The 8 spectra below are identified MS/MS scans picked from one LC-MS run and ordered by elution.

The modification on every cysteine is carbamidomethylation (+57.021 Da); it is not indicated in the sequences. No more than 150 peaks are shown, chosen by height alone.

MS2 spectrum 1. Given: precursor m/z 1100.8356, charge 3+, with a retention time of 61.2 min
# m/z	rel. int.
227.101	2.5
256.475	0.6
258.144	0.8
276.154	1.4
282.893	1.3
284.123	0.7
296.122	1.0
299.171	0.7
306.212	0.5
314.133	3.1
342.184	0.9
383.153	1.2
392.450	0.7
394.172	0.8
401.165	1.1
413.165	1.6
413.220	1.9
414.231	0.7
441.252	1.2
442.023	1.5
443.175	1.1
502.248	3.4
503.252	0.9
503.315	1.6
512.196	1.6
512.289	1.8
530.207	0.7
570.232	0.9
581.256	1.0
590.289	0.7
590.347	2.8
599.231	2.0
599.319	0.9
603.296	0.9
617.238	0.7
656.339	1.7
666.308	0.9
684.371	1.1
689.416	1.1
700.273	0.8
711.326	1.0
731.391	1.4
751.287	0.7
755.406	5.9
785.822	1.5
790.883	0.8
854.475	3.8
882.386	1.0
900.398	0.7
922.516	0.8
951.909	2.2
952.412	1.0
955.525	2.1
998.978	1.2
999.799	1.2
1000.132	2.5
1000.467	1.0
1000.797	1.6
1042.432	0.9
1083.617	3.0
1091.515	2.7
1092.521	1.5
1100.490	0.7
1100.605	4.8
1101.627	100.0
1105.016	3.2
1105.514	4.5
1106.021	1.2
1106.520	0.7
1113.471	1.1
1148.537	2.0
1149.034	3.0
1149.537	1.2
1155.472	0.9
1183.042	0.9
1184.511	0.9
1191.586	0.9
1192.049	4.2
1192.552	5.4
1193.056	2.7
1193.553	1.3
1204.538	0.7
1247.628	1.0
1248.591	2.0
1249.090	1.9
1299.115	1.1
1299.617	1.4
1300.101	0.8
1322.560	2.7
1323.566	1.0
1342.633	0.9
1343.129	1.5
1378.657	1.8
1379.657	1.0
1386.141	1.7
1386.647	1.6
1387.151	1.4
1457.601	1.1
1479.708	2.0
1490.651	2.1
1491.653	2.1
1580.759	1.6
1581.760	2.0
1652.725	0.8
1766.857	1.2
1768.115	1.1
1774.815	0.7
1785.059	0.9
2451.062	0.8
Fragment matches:
mz,ion
276.154,y2
502.248,y4
603.296,y5
731.391,y6
1091.515,y10
1378.657,y13
1479.708,y14
1580.759,y15
790.883,y15++
1766.857,y17
998.978,y19++
1105.016,y21++
1148.537,y22++
1192.049,y23++
1248.591,y24++
1299.115,y25++
1342.633,y26++
1386.141,y27++
999.799,y29+++
401.165,b4
530.207,b5
617.238,b6
258.144,y2-H2O
1183.042,y23-H2O++
383.153,b4-H2O
512.196,b5-H2O
599.231,b6-H2O
900.398,b9-H2O
296.122,internal SPE-H2O
314.133,internal SPE
443.175,internal PDTE
503.252,y4 isotope
1000.132,y29+++ isotope
1000.467,y29+++ 2nd isotope
1000.797,y29+++ 3rd isotope
1092.521,y10 isotope
1105.514,y21++ isotope
1106.021,y21++ 2nd isotope
1106.520,y21++ 3rd isotope
1149.034,y22++ isotope
1149.537,y22++ 2nd isotope
1192.552,y23++ isotope
1193.056,y23++ 2nd isotope
1193.553,y23++ 3rd isotope
1249.090,y24++ isotope
1299.617,y25++ isotope
1343.129,y26++ isotope
1379.657,y13 isotope
1386.647,y27++ isotope
1387.151,y27++ 2nd isotope
1581.760,y15 isotope
Assignment: ESSPESSTLSSPDTESVTTSTVSSADKTPEEK (prob. 98%)

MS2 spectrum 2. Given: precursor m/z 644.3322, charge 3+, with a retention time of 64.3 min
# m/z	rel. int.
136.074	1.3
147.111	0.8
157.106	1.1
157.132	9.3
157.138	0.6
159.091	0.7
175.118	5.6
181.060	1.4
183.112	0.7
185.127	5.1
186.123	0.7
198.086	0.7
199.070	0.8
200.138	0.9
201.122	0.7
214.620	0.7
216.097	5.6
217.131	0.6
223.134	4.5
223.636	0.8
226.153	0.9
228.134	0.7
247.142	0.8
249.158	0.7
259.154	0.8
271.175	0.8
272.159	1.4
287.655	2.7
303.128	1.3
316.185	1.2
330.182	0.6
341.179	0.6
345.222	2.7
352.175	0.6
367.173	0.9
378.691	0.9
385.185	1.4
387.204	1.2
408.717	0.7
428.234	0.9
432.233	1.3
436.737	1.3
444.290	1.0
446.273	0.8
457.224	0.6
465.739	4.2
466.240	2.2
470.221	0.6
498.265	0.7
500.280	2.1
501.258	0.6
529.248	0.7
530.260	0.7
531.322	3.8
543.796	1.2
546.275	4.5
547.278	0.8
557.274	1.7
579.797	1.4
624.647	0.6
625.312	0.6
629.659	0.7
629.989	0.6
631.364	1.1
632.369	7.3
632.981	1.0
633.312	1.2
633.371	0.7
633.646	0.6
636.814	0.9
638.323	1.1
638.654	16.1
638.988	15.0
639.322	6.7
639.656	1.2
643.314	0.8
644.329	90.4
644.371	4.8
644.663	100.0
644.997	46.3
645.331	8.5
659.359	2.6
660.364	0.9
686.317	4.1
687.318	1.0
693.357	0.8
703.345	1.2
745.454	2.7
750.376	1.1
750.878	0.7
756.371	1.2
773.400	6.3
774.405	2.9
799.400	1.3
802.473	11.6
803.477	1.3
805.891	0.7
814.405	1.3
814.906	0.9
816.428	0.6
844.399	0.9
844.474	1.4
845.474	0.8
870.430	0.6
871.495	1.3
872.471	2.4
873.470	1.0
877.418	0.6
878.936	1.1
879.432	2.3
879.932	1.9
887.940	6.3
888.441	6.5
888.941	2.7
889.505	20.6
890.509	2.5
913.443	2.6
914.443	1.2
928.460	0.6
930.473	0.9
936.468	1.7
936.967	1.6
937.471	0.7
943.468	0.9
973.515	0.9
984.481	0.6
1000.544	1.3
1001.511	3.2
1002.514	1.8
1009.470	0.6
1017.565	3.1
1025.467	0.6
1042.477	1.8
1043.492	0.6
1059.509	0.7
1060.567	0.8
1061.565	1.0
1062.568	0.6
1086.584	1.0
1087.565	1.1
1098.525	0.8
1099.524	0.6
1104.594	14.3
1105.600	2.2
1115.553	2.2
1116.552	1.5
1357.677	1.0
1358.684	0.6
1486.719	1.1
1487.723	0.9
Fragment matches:
mz,ion
175.118,y1
223.134,y3++
287.655,y4++
703.345,y5
352.175,y5++
816.428,y6
408.717,y6++
930.473,y7
465.739,y7++
1059.509,y8
530.260,y8++
579.797,y9++
636.814,y10++
693.357,y11++
750.376,y12++
814.405,y13++
887.940,y14++
432.233,b3
546.275,b4
659.359,b5
330.182,b5++
773.400,b6
387.204,b6++
872.471,b7
436.737,b7++
1001.511,b8
501.258,b8++
1115.553,b9
1357.677,b11
1486.719,b12
878.936,b14++
157.106,y1-H2O
428.234,y3-NH3
214.620,y3-NH3++
557.274,y4-NH3
686.317,y5-NH3
799.400,y6-NH3
913.443,y7-NH3
457.224,y7-NH3++
1042.477,y8-NH3
805.891,y13-NH3++
879.432,y14-NH3++
529.248,b4-NH3
756.371,b6-NH3
378.691,b6-NH3++
984.481,b8-NH3
1098.525,b9-NH3
870.430,b14-NH3++
631.364,a5
844.474,a7
973.515,a8
1087.565,a9
638.323,precursor-H2O+++
638.654,precursor-NH3+++
644.329,precursor+++
200.138,internal NI-CO
228.134,internal NI
223.636,y3++ isotope
466.240,y7++ isotope
547.278,b4 isotope
638.988,precursor-NH3+++ isotope
639.322,precursor-NH3+++ 2nd isotope
639.656,precursor-NH3+++ 3rd isotope
644.663,precursor+++ isotope
644.997,precursor+++ 2nd isotope
645.331,precursor+++ 3rd isotope
660.364,b5 isotope
687.318,y5-NH3 isotope
750.878,y12++ isotope
774.405,b6 isotope
814.906,y13++ isotope
845.474,a7 isotope
873.470,b7 isotope
879.932,y14-NH3++ isotope
888.441,y14++ isotope
888.941,y14++ 2nd isotope
914.443,y7-NH3 isotope
1002.514,b8 isotope
1099.524,b9-NH3 isotope
1116.552,b9 isotope
1358.684,b11 isotope
1487.723,b12 isotope
Assignment: RFQNINVENIEENRR (prob. 99%)
Probable second peptide in the scan: AISQSGLTSVGIR/2 at m/z 644.87, with b2 185.127, b3 272.159, y3 345.222, y4 444.290, y5 531.322, y6 632.369, y7 745.454, y8 802.473, y9 889.505, y10 1017.565, y11 1104.594

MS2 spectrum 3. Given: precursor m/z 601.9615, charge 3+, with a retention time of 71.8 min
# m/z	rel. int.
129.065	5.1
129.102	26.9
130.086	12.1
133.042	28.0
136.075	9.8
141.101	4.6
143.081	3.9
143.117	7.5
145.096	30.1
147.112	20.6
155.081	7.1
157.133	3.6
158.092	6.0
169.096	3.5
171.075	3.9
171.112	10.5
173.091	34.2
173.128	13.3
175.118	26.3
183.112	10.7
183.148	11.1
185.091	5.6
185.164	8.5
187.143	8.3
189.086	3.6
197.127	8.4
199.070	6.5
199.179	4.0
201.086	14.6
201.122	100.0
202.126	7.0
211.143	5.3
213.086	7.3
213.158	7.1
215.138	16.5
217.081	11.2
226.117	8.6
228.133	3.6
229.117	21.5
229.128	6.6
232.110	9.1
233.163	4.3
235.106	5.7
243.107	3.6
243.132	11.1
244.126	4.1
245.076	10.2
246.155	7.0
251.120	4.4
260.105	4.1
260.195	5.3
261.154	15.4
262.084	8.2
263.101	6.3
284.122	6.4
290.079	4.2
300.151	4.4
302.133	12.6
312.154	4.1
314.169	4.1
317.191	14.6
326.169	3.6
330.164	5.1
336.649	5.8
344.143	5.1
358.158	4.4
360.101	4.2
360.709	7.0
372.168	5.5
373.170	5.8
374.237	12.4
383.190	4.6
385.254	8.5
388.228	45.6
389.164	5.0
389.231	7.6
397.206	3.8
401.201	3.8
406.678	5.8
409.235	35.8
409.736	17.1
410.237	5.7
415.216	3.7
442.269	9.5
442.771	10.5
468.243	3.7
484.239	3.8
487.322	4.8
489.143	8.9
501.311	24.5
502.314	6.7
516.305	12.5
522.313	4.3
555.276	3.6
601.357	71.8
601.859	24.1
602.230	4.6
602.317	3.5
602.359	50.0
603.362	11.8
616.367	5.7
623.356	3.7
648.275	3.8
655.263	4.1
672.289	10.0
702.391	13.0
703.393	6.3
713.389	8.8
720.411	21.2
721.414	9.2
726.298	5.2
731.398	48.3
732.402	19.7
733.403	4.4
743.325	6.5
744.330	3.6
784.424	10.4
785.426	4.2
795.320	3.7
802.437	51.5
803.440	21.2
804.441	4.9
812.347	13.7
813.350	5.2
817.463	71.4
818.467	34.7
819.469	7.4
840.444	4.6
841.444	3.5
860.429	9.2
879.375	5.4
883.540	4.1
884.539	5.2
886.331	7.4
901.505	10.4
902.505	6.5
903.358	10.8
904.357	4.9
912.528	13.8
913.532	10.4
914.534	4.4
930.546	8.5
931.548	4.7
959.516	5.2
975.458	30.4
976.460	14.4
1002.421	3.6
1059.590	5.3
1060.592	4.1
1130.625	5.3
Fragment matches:
mz,ion
175.118,y1
246.155,y2
317.191,y3
388.228,y4
501.311,y5
731.398,y7
802.437,y8
901.505,y9
201.122,b2
672.289,b6
743.325,b7
903.358,b8
1002.421,b9
158.092,y1-NH3
229.128,y2-NH3
713.389,y7-H2O
784.424,y8-H2O
183.112,b2-H2O
312.154,b3-NH3
655.263,b6-NH3
726.298,b7-NH3
886.331,b8-NH3
173.128,a2
284.122,internal AET-H2O
300.151,internal VAE
302.133,internal AET
401.201,internal VAET
415.216,internal AETL
133.042,immonium C(cam)
202.126,b2 isotope
389.231,y4 isotope
502.314,y5 isotope
732.402,y7 isotope
733.403,y7 2nd isotope
744.330,b7 isotope
785.426,y8-H2O isotope
803.440,y8 isotope
804.441,y8 2nd isotope
902.505,y9 isotope
904.357,b8 isotope
Assignment: VTQNNDACVAETLAAAR (prob. 99%)

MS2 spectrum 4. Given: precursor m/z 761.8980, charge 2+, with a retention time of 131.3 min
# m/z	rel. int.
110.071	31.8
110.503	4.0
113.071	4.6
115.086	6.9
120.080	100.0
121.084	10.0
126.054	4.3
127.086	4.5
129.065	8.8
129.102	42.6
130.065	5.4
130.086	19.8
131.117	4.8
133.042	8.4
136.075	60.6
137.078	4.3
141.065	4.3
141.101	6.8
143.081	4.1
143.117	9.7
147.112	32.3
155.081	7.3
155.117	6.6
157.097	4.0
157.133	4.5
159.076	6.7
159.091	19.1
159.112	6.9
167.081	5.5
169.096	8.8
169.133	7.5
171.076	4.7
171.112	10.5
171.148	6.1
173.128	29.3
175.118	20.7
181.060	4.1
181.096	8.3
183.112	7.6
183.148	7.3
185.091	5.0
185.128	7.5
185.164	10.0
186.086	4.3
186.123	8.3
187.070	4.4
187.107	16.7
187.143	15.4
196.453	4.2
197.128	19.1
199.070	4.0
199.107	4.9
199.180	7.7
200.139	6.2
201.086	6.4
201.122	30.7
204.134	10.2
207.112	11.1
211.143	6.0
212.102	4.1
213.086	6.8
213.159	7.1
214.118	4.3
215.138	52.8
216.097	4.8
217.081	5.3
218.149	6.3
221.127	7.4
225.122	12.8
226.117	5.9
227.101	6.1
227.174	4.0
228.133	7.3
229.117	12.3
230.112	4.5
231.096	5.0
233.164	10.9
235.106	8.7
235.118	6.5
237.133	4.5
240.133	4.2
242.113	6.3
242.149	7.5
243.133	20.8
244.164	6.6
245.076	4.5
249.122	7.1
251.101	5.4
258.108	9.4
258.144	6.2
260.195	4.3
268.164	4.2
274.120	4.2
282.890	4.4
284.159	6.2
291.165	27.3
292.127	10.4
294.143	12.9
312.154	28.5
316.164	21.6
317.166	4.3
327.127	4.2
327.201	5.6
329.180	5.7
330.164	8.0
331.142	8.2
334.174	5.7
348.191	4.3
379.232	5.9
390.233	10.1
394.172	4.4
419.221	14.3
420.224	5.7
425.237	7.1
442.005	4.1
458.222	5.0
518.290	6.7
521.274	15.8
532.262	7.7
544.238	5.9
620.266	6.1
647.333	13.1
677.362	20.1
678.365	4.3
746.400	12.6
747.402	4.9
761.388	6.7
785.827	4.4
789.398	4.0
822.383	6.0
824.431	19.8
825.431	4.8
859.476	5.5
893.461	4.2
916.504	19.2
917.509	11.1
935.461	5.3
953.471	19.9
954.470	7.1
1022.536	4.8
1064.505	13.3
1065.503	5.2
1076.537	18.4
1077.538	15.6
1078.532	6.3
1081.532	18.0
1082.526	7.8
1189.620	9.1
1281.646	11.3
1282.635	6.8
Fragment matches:
mz,ion
147.112,y1
218.149,y2
419.221,y5
518.290,y6
647.333,y7
746.400,y8
859.476,y9
916.504,y10
1076.537,y11
1189.620,y12
187.107,b2
334.174,b3
129.102,y1-H2O
130.086,y1-NH3
200.139,y2-H2O
201.122,y2-NH3
169.096,b2-H2O
316.164,b3-H2O
159.112,a2
214.118,internal VGG
216.097,internal GSA
331.142,internal LCG
348.191,internal SFL
120.080,immonium F
133.042,immonium C(cam)
121.084,immonium F isotope
317.166,b3-H2O isotope
420.224,y5 isotope
747.402,y8 isotope
917.509,y10 isotope
1077.538,y11 isotope
1078.532,y11 2nd isotope
Assignment: VSFLCGLVEVGGSAK (prob. 99%)

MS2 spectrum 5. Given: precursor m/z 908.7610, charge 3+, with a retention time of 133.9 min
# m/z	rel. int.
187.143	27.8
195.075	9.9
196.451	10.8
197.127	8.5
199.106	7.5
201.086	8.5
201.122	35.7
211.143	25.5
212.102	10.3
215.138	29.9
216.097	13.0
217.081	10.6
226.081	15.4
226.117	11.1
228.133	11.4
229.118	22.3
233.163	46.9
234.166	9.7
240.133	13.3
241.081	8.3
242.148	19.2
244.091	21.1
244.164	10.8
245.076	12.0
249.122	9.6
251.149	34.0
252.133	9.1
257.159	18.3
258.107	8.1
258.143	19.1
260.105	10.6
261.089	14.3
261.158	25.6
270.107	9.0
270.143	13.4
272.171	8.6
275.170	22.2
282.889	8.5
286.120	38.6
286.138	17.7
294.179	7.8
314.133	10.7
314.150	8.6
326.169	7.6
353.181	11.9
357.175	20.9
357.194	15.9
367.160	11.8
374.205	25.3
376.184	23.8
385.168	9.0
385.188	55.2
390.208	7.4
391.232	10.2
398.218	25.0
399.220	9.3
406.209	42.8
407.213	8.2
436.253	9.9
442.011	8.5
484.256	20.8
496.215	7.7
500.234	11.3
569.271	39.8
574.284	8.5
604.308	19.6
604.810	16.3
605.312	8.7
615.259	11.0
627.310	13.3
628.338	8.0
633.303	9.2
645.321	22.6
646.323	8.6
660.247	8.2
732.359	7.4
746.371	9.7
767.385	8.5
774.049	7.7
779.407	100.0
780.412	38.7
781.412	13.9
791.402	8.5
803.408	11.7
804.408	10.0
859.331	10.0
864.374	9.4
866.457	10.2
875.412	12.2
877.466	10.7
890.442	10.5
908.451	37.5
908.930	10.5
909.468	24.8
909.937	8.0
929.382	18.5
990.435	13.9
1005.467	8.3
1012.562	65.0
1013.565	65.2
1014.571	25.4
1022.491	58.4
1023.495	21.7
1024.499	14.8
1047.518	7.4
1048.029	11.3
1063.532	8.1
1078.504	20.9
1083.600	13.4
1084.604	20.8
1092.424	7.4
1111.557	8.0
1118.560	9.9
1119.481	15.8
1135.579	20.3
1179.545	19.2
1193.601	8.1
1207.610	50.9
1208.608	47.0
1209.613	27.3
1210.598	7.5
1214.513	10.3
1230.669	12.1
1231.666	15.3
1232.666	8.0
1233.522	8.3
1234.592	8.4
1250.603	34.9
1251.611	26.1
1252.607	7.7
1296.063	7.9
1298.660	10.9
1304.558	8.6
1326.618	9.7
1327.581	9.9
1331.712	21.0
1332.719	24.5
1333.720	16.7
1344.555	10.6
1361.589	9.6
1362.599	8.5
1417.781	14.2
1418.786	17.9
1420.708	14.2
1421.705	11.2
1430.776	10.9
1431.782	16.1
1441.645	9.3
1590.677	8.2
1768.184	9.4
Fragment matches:
mz,ion
275.170,y2
406.209,y3
569.271,y4
779.407,y6
390.208,y6++
1022.491,y8
1135.579,y9
1250.603,y10
1420.708,y12
261.158,b2
376.184,b3
574.284,b5
645.321,b6
746.371,b7
875.412,b8
990.435,b9
1119.481,b10
1233.522,b11
1304.558,b12
1361.589,b13
257.159,y2-H2O
258.143,y2-NH3
890.442,y7-H2O
1005.467,y8-NH3
1118.560,y9-NH3
627.310,b6-H2O
1344.555,b13-NH3
233.163,a2
242.148,internal AGL
252.133,internal PTA-H2O
270.143,internal PTA
286.138,internal GLD
314.133,internal DPT
326.169,internal IDP
357.175,internal LNE
374.205,internal PLY
385.168,internal DPTA
399.220,internal GLDL
500.234,internal PTATE
615.259,internal PTATED
633.303,internal PLYMQ
234.166,a2 isotope
407.213,y3 isotope
646.323,b6 isotope
780.412,y6 isotope
781.412,y6 2nd isotope
1023.495,y8 isotope
1024.499,y8 2nd isotope
1251.611,y10 isotope
1252.607,y10 2nd isotope
1362.599,b13 isotope
1421.705,y12 isotope
Assignment: FIDPTATEDENAGLDLNEPLYMQK (prob. 99%)

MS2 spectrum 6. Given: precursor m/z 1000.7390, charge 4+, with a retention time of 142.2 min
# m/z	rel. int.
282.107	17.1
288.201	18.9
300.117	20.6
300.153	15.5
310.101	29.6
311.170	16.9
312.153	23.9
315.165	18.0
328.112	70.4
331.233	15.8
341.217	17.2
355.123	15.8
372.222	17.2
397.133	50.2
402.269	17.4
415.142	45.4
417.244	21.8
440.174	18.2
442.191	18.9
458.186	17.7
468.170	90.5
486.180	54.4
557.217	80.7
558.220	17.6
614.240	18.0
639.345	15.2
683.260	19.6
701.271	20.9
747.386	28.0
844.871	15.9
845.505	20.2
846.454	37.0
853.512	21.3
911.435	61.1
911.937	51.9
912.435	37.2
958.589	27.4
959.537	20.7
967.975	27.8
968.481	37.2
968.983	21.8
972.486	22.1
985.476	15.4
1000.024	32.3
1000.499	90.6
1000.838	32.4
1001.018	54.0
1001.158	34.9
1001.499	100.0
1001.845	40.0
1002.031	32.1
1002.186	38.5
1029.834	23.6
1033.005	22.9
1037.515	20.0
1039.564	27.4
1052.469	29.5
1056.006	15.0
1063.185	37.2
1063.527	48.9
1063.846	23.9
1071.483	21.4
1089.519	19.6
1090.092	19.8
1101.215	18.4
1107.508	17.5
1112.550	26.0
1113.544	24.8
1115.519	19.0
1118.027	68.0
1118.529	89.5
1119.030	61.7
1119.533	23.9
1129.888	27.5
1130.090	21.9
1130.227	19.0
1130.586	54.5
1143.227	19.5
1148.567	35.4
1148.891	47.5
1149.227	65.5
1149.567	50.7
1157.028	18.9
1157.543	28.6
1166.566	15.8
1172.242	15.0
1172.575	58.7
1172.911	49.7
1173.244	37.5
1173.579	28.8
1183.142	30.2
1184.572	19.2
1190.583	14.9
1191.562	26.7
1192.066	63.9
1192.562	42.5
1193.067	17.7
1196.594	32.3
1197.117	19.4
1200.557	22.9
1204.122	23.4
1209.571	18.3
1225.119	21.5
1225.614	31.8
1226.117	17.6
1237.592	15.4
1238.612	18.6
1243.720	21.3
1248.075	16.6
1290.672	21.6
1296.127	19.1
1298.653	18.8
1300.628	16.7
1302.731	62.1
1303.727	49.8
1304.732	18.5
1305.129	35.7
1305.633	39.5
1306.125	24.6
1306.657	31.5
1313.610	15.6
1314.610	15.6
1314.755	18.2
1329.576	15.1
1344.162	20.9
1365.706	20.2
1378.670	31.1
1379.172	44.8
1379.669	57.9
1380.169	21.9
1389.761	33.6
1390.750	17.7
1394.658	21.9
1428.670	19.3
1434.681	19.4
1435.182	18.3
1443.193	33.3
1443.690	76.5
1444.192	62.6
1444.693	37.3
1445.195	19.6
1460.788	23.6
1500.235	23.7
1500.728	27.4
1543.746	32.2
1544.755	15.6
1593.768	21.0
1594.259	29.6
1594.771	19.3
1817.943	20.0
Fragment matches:
mz,ion
331.233,y3
402.269,y4
747.386,y7
846.454,y8
959.537,y9
1302.731,y12
1389.761,y13
1460.788,y14
1225.119,y24++
1305.129,y25++
1378.670,y26++
1443.193,y27++
1593.768,y30++
1148.567,y33+++
1172.242,y34+++
328.112,b3
415.142,b4
486.180,b5
557.217,b6
614.240,b7
701.271,b8
1115.519,b12
1296.127,y25-H2O++
1434.681,y27-NH3++
310.101,b3-H2O
397.133,b4-H2O
468.170,b5-H2O
683.260,b8-H2O
300.117,a3
458.186,a5
442.191,internal PDSAA
558.220,b6 isotope
1148.891,y33+++ isotope
1149.227,y33+++ 2nd isotope
1149.567,y33+++ 3rd isotope
1172.575,y34+++ isotope
1172.911,y34+++ 2nd isotope
1173.244,y34+++ 3rd isotope
1225.614,y24++ isotope
1226.117,y24++ 2nd isotope
1303.727,y12 isotope
1304.732,y12 2nd isotope
1305.633,y25++ isotope
1306.125,y25++ 2nd isotope
1379.172,y26++ isotope
1379.669,y26++ 2nd isotope
1380.169,y26++ 3rd isotope
1435.182,y27-NH3++ isotope
1443.690,y27++ isotope
1444.192,y27++ 2nd isotope
1444.693,y27++ 3rd isotope
1594.259,y30++ isotope
1594.771,y30++ 2nd isotope
Assignment: DPDSAAGSLTSIEFCGGTHLQNSGHASPFVIVSEEAIAK (prob. 90%)

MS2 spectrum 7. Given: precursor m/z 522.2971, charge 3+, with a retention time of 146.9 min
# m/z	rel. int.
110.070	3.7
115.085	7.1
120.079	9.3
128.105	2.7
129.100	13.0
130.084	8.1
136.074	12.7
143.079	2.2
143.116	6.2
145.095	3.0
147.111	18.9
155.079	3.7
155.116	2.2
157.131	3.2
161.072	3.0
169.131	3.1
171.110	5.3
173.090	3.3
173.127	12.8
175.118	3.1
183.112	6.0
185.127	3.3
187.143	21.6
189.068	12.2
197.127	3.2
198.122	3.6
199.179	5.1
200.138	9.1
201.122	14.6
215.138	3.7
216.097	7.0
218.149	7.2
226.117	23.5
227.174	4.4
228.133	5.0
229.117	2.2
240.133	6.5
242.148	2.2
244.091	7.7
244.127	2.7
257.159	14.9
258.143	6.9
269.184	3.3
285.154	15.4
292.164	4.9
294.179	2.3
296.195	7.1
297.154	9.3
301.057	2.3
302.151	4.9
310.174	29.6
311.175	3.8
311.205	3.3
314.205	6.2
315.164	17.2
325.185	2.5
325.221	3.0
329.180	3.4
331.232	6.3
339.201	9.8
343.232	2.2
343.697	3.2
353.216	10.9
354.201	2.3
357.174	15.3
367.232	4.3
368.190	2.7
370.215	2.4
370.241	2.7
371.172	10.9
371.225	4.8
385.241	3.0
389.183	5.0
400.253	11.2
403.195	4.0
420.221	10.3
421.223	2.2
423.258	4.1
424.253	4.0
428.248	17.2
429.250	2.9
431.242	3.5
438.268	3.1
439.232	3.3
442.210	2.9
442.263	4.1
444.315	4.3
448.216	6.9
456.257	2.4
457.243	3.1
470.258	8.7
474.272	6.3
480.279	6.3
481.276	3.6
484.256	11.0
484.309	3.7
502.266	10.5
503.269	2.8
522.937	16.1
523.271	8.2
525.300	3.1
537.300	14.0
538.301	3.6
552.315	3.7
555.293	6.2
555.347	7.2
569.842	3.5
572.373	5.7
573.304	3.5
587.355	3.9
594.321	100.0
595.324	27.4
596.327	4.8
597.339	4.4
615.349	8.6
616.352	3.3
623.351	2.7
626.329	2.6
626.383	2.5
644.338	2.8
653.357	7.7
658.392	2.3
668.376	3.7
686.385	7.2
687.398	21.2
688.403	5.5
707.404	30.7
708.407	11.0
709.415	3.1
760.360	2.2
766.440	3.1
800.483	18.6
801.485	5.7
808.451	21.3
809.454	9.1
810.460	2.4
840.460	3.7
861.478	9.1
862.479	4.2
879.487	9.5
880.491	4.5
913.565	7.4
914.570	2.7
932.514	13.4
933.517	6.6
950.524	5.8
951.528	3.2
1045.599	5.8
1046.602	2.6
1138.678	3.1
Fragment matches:
mz,ion
147.111,y1
310.174,y2
423.258,y3
480.279,y4
537.300,y5
594.321,y6
707.404,y7
354.201,y7++
808.451,y8
879.487,y9
950.524,y10
189.068,b2
302.151,b3
389.183,b4
502.266,b5
615.349,b6
686.385,b7
129.100,y1-H2O
130.084,y1-NH3
292.164,y2-H2O
861.478,y9-H2O
431.242,y9-H2O++
932.514,y10-H2O
1045.599,y11-H2O
371.172,b4-H2O
484.256,b5-H2O
597.339,b6-H2O
668.376,b7-H2O
840.460,b9-H2O
161.072,a2
474.272,a5
587.355,a6
658.392,a7
115.085,internal AA-CO
143.079,internal AA
143.116,internal GL-CO
145.095,internal AT-CO
155.079,internal AT-H2O
157.131,internal LA-CO
171.110,internal GL
173.090,internal AT
185.127,internal LA
187.143,internal TI-CO
197.127,internal TI-H2O
199.179,internal LL-CO
215.138,internal TI
226.117,internal AAT-H2O
227.174,internal LL
228.133,internal IGG
240.133,internal GLS-H2O
244.127,internal AAT
258.143,internal GLS
285.154,internal IGGG
296.195,internal LSL-H2O
314.205,internal LSL
329.180,internal TIGG
371.225,internal GLSL
385.241,internal SLLA
136.074,immonium Y
311.175,y2 isotope
503.269,b5 isotope
538.301,y5 isotope
595.324,y6 isotope
596.327,y6 2nd isotope
616.352,b6 isotope
708.407,y7 isotope
709.415,y7 2nd isotope
809.454,y8 isotope
810.460,y8 2nd isotope
862.479,y9-H2O isotope
880.491,y9 isotope
933.517,y10-H2O isotope
951.528,y10 isotope
1046.602,y11-H2O isotope
Assignment: MGLSLLAATIGGGLYK (prob. 99%)
Probable second peptide in the scan: VTNIPQILDQLLAK/3 at m/z 522.65, with b2 201.122, y2 218.149, b3 315.164, y3 331.232, b4 428.248, y4 444.315, b5 525.300, y5 572.373, b6 653.357, y6 687.398, b7 766.440, y7 800.483, y8 913.565, y10 1138.678

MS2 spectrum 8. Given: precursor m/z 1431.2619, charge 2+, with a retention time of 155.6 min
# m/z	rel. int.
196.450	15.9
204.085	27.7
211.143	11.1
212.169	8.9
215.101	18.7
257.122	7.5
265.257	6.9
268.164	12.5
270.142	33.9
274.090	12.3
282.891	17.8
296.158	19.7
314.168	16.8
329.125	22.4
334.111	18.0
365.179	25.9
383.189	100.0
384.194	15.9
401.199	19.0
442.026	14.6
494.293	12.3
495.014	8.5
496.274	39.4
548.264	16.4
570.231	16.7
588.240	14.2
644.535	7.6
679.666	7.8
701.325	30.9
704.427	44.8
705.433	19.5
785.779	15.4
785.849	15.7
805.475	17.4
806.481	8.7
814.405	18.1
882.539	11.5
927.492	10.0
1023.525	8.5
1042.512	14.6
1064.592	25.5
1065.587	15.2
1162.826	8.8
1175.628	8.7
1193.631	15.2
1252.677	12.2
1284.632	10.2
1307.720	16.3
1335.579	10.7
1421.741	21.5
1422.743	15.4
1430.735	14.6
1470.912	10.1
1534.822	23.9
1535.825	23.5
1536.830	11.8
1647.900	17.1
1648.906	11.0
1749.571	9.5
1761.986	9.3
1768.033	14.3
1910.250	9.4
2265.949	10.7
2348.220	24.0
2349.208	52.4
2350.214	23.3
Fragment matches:
mz,ion
494.293,y4
704.427,y6
805.475,y7
1064.592,y10
1193.631,y11
1421.741,y13
1534.822,y14
1647.900,y15
2348.220,y22
215.101,b2
314.168,b3
401.199,b4
1175.628,y11-H2O
296.158,b3-H2O
383.189,b4-H2O
496.274,b5-H2O
211.143,internal IP
329.125,internal PAC
588.240,internal PACTSA
384.194,b4-H2O isotope
705.433,y6 isotope
806.481,y7 isotope
1065.587,y10 isotope
1422.743,y13 isotope
1535.825,y14 isotope
1536.830,y14 2nd isotope
1648.906,y15 isotope
2349.208,y22 isotope
2350.214,y22 2nd isotope
Assignment: (+42.01)-ATVSIPACTSALLLDIEGTTTPITFVK (prob. 90%)

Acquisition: Origin (species): Sparus aurata. Recorded for this sample: material: skin mucus; treatment: hypoxia. The proteins underwent trypsin digestion. Acquisition instrument: Q Exactive.